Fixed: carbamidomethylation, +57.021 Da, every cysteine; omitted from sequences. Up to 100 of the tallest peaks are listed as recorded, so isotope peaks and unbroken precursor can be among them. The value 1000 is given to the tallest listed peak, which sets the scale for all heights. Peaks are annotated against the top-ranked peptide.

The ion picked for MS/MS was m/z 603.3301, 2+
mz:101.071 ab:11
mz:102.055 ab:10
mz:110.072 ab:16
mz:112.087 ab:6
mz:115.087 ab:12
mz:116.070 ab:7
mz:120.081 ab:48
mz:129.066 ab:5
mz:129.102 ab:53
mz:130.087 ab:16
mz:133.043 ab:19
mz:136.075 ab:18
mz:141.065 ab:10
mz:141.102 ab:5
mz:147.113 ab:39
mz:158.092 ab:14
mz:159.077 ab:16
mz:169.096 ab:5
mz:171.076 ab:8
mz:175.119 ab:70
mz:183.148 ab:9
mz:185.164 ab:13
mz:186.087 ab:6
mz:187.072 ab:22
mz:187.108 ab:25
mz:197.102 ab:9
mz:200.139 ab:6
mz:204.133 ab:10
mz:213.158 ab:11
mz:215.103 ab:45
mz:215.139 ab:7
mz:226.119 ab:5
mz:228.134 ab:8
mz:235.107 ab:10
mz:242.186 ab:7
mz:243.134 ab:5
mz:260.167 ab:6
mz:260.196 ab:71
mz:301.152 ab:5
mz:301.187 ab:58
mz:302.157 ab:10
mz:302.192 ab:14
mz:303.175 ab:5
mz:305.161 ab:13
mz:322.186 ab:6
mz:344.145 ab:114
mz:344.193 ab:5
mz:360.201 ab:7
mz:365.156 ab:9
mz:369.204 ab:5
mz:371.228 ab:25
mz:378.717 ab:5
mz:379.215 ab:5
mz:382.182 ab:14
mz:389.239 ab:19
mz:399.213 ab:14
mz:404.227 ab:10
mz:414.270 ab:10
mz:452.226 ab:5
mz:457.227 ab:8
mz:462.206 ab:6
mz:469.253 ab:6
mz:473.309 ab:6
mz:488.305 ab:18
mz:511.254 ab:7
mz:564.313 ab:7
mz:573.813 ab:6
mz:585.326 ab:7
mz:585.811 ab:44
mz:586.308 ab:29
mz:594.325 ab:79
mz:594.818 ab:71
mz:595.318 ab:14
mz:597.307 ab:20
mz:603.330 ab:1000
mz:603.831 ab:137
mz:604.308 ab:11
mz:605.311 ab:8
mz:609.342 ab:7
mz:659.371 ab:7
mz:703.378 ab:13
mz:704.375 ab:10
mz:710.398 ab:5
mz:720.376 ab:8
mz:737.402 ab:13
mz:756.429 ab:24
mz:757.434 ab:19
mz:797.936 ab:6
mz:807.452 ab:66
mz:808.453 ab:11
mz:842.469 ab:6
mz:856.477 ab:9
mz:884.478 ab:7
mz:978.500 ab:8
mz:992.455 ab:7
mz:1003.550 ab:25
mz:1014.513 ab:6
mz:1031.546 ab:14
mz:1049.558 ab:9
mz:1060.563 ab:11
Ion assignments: 175.119 is y1, 322.186 is y2, 469.253 is y3, 597.307 is y4, 710.398 is y5, 807.452 is y6, 404.227 is y6++, 186.087 is b2, 399.213 is b4, 609.342 is b6, 737.402 is b7, 369.204 is b7++, 884.478 is b8, 1031.546 is b9, 305.161 is y2-NH3, 452.226 is y3-NH3, 1003.550 is y8-NH3, 1060.563 is y9-NH3, 382.182 is b4-NH3, 720.376 is b7-NH3, 360.201 is b7-H2O++, 1014.513 is b9-NH3, 101.071 is a1, 158.092 is a2, 856.477 is a8, 594.325 is p-H2O++, 594.818 is p-NH3++, 603.330 is p++, 112.087 is imm. R-NH3, 120.081 is imm. F, 595.318 is p-NH3++ 13C, 603.831 is p++ 13C, 808.453 is y6 13C
Interpretation: QGGRPIQFFR
Confidence: secure
Alternative assignments: none close
Mods: none
Chemical formula: C55H84N18O13
Cleavages seen: 7 of 9
Order taken from the database: Q1-G2, G3-R4

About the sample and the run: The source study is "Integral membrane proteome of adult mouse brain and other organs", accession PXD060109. The biological material was derived from Mus musculus. Proteolysis: trypsin.